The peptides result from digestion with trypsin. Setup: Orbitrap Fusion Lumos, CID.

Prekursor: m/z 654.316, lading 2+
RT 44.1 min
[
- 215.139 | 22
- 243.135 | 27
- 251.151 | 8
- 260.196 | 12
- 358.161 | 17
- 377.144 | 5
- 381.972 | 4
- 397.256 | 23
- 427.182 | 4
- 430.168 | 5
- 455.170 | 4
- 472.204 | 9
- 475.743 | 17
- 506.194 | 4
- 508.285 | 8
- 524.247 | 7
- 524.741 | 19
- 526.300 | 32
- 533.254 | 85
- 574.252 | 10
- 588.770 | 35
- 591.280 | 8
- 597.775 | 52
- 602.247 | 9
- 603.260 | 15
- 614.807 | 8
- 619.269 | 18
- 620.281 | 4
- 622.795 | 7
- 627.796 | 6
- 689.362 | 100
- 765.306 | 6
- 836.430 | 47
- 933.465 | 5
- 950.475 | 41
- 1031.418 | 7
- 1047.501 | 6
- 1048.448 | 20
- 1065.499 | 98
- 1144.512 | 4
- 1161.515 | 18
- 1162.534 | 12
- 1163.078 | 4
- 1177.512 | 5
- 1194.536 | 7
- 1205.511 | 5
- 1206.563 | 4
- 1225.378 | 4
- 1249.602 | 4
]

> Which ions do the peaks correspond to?
260.196 (y2), 397.256 (y3), 526.300 (y4), 689.362 (y5), 836.430 (y6), 950.475 (y7), 475.743 (y7++), 1065.499 (y8), 533.254 (y8++), 1194.536 (y9), 597.775 (y9++), 243.135 (b2), 358.161 (b3), 472.204 (b4), 619.269 (b5), 1048.448 (b8), 1161.515 (b9), 508.285 (y4-H2O), 1047.501 (y8-H2O), 524.247 (y8-H2O++), 524.741 (y8-NH3++), 1177.512 (y9-NH3), 588.770 (y9-H2O++), 602.247 (b5-NH3), 765.306 (b6-NH3), 1031.418 (b8-NH3), 215.139 (a2), 591.280 (a5), 251.151 (int HL), 377.144 (int DNF)

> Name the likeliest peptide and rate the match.
#1 LEDNFYEHLK (near certain)

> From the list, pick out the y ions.
y2, y3, y4, y5, y6, y7, y8 and y9.

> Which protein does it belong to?
Merozoite surface protein MSA180 (PF3D7_1014100, Q8IJQ4), residues 730 to 739.

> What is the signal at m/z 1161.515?
m/z 1161.515 is due to b9, that is, the first 9 residues (LEDNFYEHL), charge 1+.

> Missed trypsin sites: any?
Zero.